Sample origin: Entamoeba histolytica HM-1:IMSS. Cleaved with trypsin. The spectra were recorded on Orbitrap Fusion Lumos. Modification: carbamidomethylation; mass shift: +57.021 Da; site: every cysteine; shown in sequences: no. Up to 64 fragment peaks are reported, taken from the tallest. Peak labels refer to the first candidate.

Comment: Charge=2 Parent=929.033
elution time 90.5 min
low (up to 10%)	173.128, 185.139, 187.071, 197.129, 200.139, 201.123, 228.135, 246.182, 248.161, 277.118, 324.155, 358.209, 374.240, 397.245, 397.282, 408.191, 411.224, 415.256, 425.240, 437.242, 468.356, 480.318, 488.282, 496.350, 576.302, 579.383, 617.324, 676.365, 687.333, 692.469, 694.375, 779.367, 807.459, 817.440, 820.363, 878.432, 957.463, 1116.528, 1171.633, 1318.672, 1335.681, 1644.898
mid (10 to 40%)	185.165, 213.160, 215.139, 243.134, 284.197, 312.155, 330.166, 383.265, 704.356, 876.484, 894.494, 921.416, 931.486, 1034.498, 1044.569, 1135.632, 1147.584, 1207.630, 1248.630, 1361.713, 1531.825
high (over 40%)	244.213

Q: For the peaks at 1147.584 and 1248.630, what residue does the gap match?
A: Delta = 101.046; match: threonine (T) (residue mass 101.048).

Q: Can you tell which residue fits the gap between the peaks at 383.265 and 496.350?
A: The step is 113.085; leucine or isoleucine (L/I) has residue mass 113.084 and matches it.

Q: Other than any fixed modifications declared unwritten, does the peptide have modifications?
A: Negative.

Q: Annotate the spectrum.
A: y2 246.182; y5 576.302; y7 820.363; y8 921.416; y9 1034.498; y10 1147.584; y11 1248.630; y12 1361.713; y14 1531.825; y15 1644.898; b2 213.160; b4 383.265; b5 496.350; y6-H2O 687.333; b7-H2O 692.469; a2 185.165; a5 468.356; internal-IGL 284.197; internal-IGLL 397.282

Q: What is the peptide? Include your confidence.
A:
1) IVIGLLTLLTDETNDVK (0.99)
Probable second peptide in the scan: LESIPPEIGSLLSLQYLNISENNLK, 3+, precursor 928.84. Ions: b2 243.134; b3 330.166; y3 374.240; y4 488.282; y5 617.324; y6 704.356; y7 817.440; y8 931.486; y9 1044.569; y10 1207.630